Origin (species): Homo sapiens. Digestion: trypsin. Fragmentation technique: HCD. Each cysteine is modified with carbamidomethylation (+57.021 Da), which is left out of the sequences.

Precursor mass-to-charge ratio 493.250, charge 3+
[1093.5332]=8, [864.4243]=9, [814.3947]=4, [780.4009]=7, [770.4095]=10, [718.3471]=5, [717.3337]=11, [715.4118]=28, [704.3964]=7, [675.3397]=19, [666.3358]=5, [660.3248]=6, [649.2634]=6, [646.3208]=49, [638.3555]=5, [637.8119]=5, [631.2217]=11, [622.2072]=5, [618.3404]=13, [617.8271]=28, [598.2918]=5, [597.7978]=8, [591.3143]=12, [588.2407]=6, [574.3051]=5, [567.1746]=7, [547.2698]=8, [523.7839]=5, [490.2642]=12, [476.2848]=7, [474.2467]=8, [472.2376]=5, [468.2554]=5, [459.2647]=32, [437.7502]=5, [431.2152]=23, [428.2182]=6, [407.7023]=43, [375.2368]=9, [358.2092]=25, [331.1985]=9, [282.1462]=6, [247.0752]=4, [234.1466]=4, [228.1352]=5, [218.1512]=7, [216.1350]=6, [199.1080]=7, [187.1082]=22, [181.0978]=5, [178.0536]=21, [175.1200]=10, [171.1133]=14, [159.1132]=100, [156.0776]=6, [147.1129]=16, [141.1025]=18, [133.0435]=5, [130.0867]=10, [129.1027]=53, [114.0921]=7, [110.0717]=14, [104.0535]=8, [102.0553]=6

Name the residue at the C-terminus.
It is lysine (K).

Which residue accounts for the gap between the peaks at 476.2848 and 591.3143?
The observed gap, 115.0295, agrees with the residue mass of aspartate (D), 115.0269.

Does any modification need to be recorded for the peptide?
No.

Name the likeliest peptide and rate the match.
SVPTTQCLDNSKK
Assignment confidence: secure

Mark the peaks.
129.1027 [y1-H2O]; 130.0867 [y1-NH3]; 133.0435 [Imm-C(cam)]; 147.1129 [y1]; 159.1132 [a2]; 187.1082 [b2]; 428.2182 [internal-PTTQ]; 431.2152 [y11 3+]; 476.2848 [y4]; 547.2698 [y9 2+]; 591.3143 [y5]; 597.7978 [y10 2+]; 637.8119 [y11-NH3 2+]; 646.3208 [y11 2+]; 704.3964 [y6]; 864.4243 [y7]; 1093.5332 [y9]